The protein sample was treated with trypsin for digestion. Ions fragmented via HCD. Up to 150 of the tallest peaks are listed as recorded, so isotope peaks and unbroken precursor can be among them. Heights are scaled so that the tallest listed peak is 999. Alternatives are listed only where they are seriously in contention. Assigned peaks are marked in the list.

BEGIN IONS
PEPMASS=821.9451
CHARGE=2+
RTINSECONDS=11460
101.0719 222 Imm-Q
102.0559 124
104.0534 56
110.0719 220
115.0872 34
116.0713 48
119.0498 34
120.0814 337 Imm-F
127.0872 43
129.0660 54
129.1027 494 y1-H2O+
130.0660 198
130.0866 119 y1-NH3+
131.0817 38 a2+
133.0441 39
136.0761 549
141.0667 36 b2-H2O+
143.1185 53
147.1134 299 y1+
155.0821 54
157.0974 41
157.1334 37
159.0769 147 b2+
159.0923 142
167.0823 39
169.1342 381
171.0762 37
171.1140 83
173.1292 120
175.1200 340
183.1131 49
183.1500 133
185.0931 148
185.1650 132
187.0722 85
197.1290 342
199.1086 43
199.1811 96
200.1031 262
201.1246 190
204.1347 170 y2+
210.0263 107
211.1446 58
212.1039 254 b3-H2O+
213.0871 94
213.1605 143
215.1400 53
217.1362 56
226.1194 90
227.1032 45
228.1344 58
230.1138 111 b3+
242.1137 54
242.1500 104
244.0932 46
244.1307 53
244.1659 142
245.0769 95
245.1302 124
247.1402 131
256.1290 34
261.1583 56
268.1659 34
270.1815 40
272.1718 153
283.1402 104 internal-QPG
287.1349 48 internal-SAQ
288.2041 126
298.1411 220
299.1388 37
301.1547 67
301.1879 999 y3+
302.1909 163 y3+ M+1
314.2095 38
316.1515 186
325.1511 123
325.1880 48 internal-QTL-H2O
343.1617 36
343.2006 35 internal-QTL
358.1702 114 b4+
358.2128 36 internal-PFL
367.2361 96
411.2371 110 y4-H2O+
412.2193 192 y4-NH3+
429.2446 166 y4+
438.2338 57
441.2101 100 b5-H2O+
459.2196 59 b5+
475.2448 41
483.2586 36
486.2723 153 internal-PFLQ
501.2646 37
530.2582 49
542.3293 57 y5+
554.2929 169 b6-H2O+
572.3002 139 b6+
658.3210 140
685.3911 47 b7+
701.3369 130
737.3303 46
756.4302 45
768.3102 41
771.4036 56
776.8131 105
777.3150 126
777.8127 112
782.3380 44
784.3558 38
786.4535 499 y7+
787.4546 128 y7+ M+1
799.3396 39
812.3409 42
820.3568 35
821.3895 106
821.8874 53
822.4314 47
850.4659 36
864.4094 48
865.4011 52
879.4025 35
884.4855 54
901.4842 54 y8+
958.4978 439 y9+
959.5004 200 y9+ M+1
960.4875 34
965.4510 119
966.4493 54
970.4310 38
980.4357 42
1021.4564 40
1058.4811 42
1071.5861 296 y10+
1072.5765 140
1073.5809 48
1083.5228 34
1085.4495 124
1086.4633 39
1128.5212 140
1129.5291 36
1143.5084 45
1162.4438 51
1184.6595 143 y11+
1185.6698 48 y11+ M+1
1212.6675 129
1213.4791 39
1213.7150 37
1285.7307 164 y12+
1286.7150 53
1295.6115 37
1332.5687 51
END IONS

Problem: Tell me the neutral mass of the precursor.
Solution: Multiplying (m/z − 1.00728) by 2 gives a neutral mass of 1641.876 Da.

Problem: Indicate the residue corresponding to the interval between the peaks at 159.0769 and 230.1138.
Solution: The gap comes to 71.0369. The residue that fits is alanine (A), residue mass 71.0371.

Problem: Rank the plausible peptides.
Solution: ASAQTLLGDPFLQPGK (0.99)

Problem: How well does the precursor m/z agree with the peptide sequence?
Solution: Compared with the calculated m/z (821.9436), the error amounts to +1.8 ppm.

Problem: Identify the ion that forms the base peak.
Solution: The peak at m/z 301.1879 is the ion y3+, which here means the last 3 residues (PGK), charge 1+.

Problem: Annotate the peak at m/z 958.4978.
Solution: m/z 958.4978: y9+, the last 9 residues (GDPFLQPGK), charge 1+.